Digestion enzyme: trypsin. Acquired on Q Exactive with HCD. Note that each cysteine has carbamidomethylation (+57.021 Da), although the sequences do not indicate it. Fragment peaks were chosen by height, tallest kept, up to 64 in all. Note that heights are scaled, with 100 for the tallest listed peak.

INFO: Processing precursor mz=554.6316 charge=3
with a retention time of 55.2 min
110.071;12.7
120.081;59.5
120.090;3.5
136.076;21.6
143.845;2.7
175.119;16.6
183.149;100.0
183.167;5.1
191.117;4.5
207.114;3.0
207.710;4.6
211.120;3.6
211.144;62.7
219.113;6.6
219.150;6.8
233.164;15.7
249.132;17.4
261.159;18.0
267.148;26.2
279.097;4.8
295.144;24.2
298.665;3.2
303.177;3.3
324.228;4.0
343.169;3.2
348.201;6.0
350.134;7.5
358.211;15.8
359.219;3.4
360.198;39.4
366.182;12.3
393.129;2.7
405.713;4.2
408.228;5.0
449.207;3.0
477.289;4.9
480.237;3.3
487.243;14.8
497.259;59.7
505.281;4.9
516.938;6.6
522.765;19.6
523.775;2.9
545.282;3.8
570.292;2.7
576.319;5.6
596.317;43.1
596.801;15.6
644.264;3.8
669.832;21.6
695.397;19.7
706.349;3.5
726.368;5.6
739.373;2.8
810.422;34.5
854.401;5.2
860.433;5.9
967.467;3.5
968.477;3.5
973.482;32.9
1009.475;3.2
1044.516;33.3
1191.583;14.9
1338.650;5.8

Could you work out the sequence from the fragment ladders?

Taking the precursor at m/z 554.6316 with its charge of 3+, we get a neutral mass of 1660.873 Da.

We read the y series from the C-terminus, starting from water plus a proton (19.018):
y1 175.119: +156.101 = R
y2 303.177: +128.058 = Q
y3 360.198: +57.021 = G
y4 497.259: +137.061 = H
y5 596.317: +99.058 = V
y6 695.397: +99.080 = V
y7 810.422: +115.025 = D
y8 973.482: +163.060 = Y
y9 1044.516: +71.034 = A
y10 1191.583: +147.067 = F
y11 1338.650: +147.067 = F
Final y -> MH+: 323.23 = unidentified residues

The b series goes from the N-terminus, and its starting value is a proton (1.007):
b2 211.144: +210.137 = perhaps L/I + P (order unknown)
b3 324.228: +113.084 = L/I

These steps get as far as [gap 210.137]LFFAYDVVHGQR, leaving the gaps open. Any L could be I.

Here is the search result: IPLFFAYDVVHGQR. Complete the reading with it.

- IP: calculated 210.137, observed 210.137
Whole peptide: calculated 1660.873 Da, measured 1660.873.

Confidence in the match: 0.99
Ion assignments: 183.149 -> a2, 211.144 -> b2, 497.259 -> y4, 120.081 -> imm(F), 596.317 -> y5, 360.198 -> y3, 810.422 -> y7, 1044.516 -> y9, 973.482 -> y8, 267.148 -> internal FF-CO, 295.144 -> internal FF, 669.832 -> y11^2, 136.076 -> imm(Y), 695.397 -> y6, 522.765 -> y9^2, 261.159 -> internal LF, 249.132 -> y4^2, 175.119 -> y1, 358.211 -> internal PLF, 233.164 -> internal LF-CO, 1191.583 -> y10, 487.243 -> y8^2, 110.071 -> imm(H), 366.182 -> internal FFA, 350.134 -> internal AYD, 219.113 -> internal FA, 516.938 -> y13^3, 348.201 -> y6^2, 1338.650 -> y11, 576.319 -> internal PLFFA, 726.368 -> y12^2, 408.228 -> internal LFF, 505.281 -> internal PLFF, 279.097 -> internal YD, 191.117 -> internal FA-CO, 405.713 -> y7^2, 324.228 -> b3, 303.177 -> y2, 480.237 -> y4-NH3, 298.665 -> y5^2, 343.169 -> y3-NH3